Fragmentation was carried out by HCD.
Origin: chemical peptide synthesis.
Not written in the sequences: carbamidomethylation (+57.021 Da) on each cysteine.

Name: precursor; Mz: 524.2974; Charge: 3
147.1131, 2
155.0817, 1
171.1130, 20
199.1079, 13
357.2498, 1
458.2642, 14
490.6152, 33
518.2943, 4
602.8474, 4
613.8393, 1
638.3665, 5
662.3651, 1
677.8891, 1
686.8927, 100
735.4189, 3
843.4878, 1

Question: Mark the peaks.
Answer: 147.1131 [y1]; 171.1130 [a2]; 199.1079 [b2]; 357.2498 [y3]; 458.2642 [y12+++]; 490.6152 [y13+++]; 518.2943 [precursor-H2O+++]; 602.8474 [y10++]; 638.3665 [y11++]; 677.8891 [y12-H2O++]; 686.8927 [y12++]; 735.4189 [y13++]; 843.4878 [y7]

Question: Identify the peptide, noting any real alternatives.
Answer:
1. TPPAFTLGCRLPLK (very strong)